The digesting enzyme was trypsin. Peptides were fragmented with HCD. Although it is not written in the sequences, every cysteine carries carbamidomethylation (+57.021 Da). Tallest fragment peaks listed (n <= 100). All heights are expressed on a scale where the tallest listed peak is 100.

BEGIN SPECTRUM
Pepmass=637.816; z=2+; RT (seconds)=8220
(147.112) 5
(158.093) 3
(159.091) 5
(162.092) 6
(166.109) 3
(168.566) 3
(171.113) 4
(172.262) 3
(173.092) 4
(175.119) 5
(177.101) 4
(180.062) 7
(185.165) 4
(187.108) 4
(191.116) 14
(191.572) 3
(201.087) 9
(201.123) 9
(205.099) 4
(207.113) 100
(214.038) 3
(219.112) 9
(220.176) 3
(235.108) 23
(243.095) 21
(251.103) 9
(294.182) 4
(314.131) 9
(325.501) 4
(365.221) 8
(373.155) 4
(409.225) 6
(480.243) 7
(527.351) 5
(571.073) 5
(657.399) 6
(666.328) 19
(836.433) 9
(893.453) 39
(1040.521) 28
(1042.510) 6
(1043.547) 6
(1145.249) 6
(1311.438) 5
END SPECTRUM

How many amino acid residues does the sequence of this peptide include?
A total of 11 residues.

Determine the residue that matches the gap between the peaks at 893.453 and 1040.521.
The peaks are 147.068 apart, matching phenylalanine (F) with residue mass 147.068.

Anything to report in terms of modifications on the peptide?
None.

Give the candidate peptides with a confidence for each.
{"SFFGGLWDAFK": "99%"}

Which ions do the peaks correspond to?
147.112 = y1 | 159.091 = immonium W | 171.113 = internal GL | 177.101 = internal FG-CO | 191.116 = internal AF-CO | 205.099 = internal FG | 207.113 = a2 | 219.112 = internal AF | 235.108 = b2 | 294.182 = y2 | 365.221 = y3 | 480.243 = y4 | 666.328 = y5 | 836.433 = y7 | 893.453 = y8 | 1040.521 = y9

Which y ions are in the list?
y1, y2, y3, y4, y5, y7, y8 and y9.

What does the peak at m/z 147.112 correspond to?
m/z 147.112 is y1: the last residue (K), charge 1+.